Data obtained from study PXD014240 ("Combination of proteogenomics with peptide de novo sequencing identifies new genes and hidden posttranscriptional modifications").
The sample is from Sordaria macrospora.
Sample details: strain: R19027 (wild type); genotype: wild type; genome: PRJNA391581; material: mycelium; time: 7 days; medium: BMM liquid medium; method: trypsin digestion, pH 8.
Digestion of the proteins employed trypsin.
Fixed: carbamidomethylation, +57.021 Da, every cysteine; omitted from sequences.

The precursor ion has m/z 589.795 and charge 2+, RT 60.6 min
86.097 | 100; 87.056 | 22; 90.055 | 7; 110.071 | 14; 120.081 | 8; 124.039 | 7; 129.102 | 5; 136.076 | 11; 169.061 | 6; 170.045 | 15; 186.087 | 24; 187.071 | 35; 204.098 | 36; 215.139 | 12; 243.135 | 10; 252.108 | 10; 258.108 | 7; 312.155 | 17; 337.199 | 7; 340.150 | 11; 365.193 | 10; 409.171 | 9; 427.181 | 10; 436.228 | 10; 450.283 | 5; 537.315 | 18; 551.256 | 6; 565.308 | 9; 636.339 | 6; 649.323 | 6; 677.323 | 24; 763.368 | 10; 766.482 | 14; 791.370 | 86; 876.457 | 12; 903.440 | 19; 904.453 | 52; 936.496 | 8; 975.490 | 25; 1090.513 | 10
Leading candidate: [Gln->pyro-Glu]-QDISIHNIANA
Confidence: 99%
Other candidates: none
Elemental formula: C50H79N15O18
Calculated mass: 1177.5728 Da
Matched intensity: 75%
Source protein: Amidophosphoribosyltransferase (SMACR_04380, A0A8S8ZJQ4)
Position in protein: 536-546
Neutral mass: 1177.575 Da
Interpreted peaks:
y1+ 90.06
y2+ 204.10
b3+ 340.15
b4+ 427.18
b6+ 677.32
b7+ 791.37
b8+ 904.45
b9+ 975.49
y2-H2O+ 186.09
y2-NH3+ 187.07
y3-NH3+ 258.11
b4-H2O+ 409.17
a3+ 312.16
a7+ 763.37
a8+ 876.46
int HN 252.11
int IHN 365.19
int HNIA 436.23
L/I immonium 86.10
N immonium 87.06
H immonium 110.07